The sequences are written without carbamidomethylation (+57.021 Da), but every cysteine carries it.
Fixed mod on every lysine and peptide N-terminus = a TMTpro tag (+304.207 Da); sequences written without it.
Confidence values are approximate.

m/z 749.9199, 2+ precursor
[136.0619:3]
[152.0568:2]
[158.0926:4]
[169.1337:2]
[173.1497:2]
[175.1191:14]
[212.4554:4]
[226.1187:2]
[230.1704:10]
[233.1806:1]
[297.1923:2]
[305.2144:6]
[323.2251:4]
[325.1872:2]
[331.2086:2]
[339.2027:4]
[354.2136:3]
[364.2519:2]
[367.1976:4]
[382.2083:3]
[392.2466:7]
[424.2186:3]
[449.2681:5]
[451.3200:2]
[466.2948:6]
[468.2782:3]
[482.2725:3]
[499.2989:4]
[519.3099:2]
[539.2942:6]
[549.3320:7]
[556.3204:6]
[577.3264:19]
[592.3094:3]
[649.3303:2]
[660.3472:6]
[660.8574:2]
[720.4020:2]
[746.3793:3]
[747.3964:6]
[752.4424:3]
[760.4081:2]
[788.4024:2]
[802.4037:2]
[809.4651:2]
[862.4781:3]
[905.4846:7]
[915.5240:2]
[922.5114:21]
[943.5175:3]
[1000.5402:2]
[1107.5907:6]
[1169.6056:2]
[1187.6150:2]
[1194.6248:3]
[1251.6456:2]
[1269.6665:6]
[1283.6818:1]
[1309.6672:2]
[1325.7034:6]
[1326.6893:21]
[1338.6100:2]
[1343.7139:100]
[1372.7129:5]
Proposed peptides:
1. SGQP(ox)GPVGPAGVR (prob. 0.90)
PTMs: oxidation on P4 | Formula: C58[13C]7H108N18[15N]2O20 | Protein match: Collagen alpha-2(I) chain (Col1a2, Q01149) | Residues: 1074-1086 | Taxon: Mus musculus | Neutral mass: 1497.825 Da | Residues the ladder does not order: P6-V7, P9-A10, G11-V12
Fragment annotation:
158.0926: y(1)-NH3+
175.1191: y(1)+
226.1187: int(GPA)
305.2144: cleaved tag
325.1872: int(VGPA)
331.2086: y(3)+
364.2519: a(1)+
367.1976: int(P(ox)GPV)
392.2466: b(1)+
424.2186: int(P(ox)GPVG)
449.2681: b(2)+
482.2725: y(5)-NH3+
499.2989: y(5)+
539.2942: y(6)-NH3+
549.3320: a(3)+
556.3204: y(6)+
577.3264: b(3)+
747.3964: b(5)+
752.4424: y(8)+
809.4651: y(9)+
905.4846: y(10)-NH3+
915.5240: a(7)+
922.5114: y(10)+
943.5175: b(7)+
1000.5402: b(8)+
1107.5907: y(12)+

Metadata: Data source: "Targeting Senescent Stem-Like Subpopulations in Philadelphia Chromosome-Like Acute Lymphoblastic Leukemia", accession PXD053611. This sample is of Mus musculus origin. The sample: run type: fraction series; material: leukemia cells from xenograft; health: CRLF2-rearranged Ph-like B-cell acute lymphoblastic leukemia; treatment: ruxolitinib in vivo; extract: TiO2 phosphopeptide enrichment; mixed channels: ruxolitinib 0, 3, 7, 28, 56 days in two xenograft models; fraction: 19. Proteins were subjected to digestion with trypsin. MS2 spectra: HCD, acquired on Q Exactive HF.